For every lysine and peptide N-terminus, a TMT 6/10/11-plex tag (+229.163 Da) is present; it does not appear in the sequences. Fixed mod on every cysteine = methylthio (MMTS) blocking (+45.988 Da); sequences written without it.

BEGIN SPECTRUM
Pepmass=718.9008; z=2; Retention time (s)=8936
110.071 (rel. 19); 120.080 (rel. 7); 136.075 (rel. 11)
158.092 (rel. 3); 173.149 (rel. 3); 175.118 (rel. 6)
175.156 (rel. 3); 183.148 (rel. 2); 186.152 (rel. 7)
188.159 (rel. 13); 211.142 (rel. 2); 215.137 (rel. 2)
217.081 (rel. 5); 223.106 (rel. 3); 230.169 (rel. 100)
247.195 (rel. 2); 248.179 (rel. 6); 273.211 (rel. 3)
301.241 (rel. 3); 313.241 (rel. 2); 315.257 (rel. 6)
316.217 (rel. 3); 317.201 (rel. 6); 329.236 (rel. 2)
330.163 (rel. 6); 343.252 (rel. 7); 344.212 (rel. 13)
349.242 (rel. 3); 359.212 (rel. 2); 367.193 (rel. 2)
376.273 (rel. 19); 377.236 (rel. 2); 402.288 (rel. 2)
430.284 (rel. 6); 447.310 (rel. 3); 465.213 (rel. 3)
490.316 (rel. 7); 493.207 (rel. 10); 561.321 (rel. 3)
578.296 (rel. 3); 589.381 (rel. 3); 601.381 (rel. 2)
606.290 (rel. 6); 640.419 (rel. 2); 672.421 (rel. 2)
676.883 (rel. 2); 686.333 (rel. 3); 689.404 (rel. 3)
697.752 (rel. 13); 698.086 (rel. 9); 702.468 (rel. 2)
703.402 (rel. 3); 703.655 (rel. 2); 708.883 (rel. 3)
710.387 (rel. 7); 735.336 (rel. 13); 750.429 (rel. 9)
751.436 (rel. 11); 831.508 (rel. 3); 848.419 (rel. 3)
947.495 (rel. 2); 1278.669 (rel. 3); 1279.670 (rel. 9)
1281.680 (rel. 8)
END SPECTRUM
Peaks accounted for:
230.169	intact tag
316.217	a1
344.212	b1
376.273	y1
465.213	a2
490.316	y2
493.207	b2
578.296	a3
589.381	y3
606.290	b3
702.468	y4
710.387	parent-NH3++
735.336	b4
831.508	y5
848.419	b5
947.495	b6
ID: NCIEIVNK (0.99)
Modified residues: only the fixed ones; Calculated monoisotopic mass: 1435.7933 Da; Precursor mass error: -4.3 ppm; Share of listed intensity explained: 46%; Measured neutral mass: 1435.787 Da

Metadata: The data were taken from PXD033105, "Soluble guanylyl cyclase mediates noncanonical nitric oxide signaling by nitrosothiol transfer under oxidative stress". The study's record names Mus musculus and Rattus norvegicus. Digestion of the proteins employed trypsin. MS instrument: Q Exactive HF.